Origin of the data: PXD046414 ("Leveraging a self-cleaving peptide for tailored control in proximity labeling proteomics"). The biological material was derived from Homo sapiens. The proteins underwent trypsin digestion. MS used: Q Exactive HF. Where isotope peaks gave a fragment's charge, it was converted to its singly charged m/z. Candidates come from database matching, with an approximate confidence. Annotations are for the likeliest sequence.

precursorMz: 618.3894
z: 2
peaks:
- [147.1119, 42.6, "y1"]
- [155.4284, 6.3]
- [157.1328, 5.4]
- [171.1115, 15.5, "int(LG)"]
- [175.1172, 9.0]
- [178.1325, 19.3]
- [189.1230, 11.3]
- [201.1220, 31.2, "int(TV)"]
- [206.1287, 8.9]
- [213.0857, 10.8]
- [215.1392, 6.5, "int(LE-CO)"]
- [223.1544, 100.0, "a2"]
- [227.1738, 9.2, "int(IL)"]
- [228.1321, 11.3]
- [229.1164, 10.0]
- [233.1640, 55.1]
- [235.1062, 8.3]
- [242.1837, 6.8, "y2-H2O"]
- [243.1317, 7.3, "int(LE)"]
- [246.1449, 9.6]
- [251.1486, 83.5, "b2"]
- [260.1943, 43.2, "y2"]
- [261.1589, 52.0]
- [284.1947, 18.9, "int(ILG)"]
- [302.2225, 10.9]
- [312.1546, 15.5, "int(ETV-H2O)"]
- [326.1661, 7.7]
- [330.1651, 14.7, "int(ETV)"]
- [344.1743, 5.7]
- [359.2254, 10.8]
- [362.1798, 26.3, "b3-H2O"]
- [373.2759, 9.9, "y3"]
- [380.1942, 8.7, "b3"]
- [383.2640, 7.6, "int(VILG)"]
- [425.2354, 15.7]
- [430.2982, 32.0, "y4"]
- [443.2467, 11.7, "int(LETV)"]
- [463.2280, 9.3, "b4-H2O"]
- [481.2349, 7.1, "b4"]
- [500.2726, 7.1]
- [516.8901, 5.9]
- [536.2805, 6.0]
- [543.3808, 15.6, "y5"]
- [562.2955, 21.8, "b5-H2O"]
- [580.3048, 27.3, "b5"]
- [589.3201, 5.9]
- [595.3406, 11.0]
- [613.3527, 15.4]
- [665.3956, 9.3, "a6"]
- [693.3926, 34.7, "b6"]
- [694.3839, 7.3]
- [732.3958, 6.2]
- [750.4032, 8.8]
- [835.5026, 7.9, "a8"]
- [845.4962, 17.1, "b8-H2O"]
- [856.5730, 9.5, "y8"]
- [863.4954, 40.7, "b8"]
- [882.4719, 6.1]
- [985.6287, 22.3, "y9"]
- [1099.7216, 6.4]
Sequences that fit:
  HLETVILGLLK	0.99
Calculated monoisotopic mass: 1234.7649 Da | Mass error: -0.5 ppm | Bonds covered: 9 of 10 | Observed mass: 1234.764 Da | Termini: one end was not made by the enzyme